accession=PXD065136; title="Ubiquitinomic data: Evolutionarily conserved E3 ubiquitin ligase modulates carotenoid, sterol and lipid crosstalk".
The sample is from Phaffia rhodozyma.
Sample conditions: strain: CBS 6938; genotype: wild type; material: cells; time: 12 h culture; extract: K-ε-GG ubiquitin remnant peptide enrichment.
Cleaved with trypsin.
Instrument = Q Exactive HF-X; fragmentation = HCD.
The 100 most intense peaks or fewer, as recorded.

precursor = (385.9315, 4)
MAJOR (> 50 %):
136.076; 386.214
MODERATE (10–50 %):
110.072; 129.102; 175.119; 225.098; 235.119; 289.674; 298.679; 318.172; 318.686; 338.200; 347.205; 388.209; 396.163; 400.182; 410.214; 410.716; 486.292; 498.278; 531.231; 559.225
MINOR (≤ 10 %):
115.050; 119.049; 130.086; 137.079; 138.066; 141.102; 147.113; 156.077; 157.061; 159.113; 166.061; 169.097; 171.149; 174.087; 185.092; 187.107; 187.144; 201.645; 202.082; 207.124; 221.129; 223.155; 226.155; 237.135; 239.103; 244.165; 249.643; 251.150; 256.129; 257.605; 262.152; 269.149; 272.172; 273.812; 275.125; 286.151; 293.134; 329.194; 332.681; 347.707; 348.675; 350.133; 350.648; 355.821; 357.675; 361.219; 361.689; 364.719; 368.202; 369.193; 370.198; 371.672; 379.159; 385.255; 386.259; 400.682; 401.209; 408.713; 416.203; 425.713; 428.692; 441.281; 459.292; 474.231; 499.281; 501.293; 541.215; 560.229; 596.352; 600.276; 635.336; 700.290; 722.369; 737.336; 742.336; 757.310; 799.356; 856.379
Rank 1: HSGNYYPSHHVSR
Posterior probability: 0.99
Alternative assignments: n/a
Modifications: none; Formula: C67H93N23O20; Precursor error: +0.1 ppm; Explained intensity: 44%; From protein: 5'-3' exoribonuclease 1 (A0A0F7SRN3); Taxon: Phaffia rhodozyma; Precursor neutral mass: 1539.697 Da
Ion assignments:
m/z 110.072: imm H
m/z 136.076: imm Y
m/z 137.079: imm Y isotope
m/z 159.113: int VS-CO
m/z 169.097: int VS-H2O
m/z 175.119: y_1
m/z 185.092: int PS
m/z 187.107: int VS
m/z 225.098: b_2
m/z 237.135: int HV
m/z 249.643: y_4^2+
m/z 262.152: y_2
m/z 273.812: y_7^3+
m/z 275.125: int HH
m/z 318.172: y_5^2+
m/z 361.219: y_3
m/z 361.689: y_6^2+
m/z 396.163: b_4
m/z 401.209: y_7-H2O^2+
m/z 410.214: y_7^2+
m/z 410.716: y_7^2+ isotope
m/z 498.278: y_4
m/z 499.281: y_4 isotope
m/z 531.231: a_5
m/z 541.215: b_5-H2O
m/z 559.225: b_5
m/z 560.229: b_5 isotope
m/z 635.336: y_5
m/z 722.369: y_6